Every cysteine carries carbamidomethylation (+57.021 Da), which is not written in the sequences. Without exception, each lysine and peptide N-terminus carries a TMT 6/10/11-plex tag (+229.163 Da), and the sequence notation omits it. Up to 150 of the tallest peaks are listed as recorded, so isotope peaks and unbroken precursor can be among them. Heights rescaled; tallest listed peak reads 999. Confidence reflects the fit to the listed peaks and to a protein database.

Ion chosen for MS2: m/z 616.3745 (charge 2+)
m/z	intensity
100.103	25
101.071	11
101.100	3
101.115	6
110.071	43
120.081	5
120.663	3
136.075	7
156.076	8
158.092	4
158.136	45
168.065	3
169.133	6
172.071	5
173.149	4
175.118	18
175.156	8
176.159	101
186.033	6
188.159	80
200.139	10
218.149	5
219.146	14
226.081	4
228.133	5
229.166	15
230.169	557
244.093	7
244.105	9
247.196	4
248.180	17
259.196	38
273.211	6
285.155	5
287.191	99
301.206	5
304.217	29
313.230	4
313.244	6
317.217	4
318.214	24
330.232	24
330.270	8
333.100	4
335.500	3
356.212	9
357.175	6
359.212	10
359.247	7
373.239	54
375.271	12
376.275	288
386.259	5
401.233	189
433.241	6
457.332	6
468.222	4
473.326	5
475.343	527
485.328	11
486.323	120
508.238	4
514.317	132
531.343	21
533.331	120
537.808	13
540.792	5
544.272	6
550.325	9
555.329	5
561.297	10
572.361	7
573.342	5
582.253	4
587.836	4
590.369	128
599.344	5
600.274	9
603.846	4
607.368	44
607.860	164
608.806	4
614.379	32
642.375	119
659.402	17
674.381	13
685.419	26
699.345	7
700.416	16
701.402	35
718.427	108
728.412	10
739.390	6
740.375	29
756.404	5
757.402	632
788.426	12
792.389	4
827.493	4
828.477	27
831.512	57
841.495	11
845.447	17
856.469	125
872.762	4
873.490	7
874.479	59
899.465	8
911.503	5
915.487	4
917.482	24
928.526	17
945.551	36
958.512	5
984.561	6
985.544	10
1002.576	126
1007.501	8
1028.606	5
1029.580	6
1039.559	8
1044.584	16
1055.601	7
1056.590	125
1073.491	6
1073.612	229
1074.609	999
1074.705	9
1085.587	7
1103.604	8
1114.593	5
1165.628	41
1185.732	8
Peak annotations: imm Q = 101.07 | NL-CO internal = 200.14 | NL internal = 228.13 | cleaved tag = 230.17 | QD internal = 244.09 | a1 = 259.20 | b1 = 287.19 | LQD internal = 357.18 | y1-NH3 = 359.25 | a2 = 373.24 | y1 = 376.28 | b2 = 401.23 | y2-H2O = 457.33 | y2 = 475.34 | a3 = 486.32 | b3 = 514.32 | y3-H2O = 572.36 | y3-NH3 = 573.34 | y3 = 590.37 | precursor-H2O 2+ = 607.37 | precursor-NH3 2+ = 607.86 | a4 = 614.38 | b4 = 642.38 | y4-H2O = 700.42 | y4-NH3 = 701.40 | y4 = 718.43 | b5-H2O = 739.39 | b5-NH3 = 740.38 | b5 = 757.40 | a6 = 828.48 | y5 = 831.51 | b6 = 856.47 | y6-NH3 = 928.53 | y6 = 945.55
ID: GNLQDVK, probability 99%
Chemical formula: C48[13C]8H96N12[15N]2O16 | Theoretical neutral mass: 1230.7338 Da | Mass error: +0.5 ppm | Bonds covered: 6 of 6 | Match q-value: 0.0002 | Protein match: VWFC domain-containing protein (NEMVEDRAFT_v1g244261, A7SC95) | Species: Nematostella vectensis | Observed mass: 1230.734 Da | Residues whose order the peaks leave open: none

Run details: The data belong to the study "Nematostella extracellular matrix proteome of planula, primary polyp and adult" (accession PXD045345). Sampled organism(s): Nematostella vectensis. Experimental condition: material: decellularized mesoglea (extracellular matrix). The enzyme used for digestion was trypsin. Mass spectrometer: Q Exactive.